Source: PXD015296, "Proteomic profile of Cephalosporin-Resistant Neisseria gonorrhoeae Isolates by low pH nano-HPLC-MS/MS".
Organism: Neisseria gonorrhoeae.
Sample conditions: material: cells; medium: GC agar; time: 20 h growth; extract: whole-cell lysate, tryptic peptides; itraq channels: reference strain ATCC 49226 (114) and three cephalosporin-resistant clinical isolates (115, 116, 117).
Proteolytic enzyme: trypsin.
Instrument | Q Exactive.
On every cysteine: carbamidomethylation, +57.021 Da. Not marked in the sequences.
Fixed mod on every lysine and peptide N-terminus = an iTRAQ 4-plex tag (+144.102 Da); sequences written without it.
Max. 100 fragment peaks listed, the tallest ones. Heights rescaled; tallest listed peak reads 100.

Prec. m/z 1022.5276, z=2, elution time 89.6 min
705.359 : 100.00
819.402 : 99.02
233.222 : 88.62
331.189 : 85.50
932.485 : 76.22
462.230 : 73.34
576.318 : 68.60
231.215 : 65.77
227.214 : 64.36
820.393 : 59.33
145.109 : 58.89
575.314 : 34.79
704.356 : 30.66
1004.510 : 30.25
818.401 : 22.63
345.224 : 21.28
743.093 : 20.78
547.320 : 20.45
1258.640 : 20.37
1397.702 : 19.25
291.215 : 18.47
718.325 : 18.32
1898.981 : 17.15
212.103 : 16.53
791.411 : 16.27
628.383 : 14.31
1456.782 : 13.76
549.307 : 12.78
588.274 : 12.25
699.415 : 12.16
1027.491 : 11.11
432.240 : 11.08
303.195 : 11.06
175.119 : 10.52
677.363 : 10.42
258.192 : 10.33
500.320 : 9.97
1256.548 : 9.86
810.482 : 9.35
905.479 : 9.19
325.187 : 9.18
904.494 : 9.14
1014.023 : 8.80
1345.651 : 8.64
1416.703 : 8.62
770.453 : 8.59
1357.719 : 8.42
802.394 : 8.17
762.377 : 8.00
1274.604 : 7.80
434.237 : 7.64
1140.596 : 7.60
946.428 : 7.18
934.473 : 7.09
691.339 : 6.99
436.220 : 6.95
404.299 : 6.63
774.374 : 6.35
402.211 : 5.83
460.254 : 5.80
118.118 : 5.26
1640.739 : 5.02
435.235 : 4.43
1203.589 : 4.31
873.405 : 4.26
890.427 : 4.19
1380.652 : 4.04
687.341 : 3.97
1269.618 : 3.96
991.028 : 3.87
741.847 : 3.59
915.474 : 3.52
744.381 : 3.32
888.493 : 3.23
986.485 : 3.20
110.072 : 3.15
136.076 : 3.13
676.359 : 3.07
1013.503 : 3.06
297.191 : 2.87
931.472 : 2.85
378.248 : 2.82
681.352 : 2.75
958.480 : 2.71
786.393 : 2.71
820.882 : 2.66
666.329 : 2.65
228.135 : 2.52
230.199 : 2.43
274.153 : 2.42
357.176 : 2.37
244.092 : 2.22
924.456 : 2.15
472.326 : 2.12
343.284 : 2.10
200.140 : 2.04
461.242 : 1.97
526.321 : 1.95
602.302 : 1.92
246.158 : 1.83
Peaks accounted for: 175.119 y1, 432.240 y3, 718.325 y6, 946.428 y8, 1203.589 y11, 602.302 y11++, 1274.604 y12, 1345.651 y13, 1416.703 y14, 258.192 b1, 500.320 b3, 628.383 b4, 699.415 b5, 770.453 b6, 230.199 a1, 343.284 a2, 472.326 a3, 1014.023 precursor-NH3++, 145.109 tag ion
Best hit: LLEQAAASGLLDGNDAWR, fairly confident
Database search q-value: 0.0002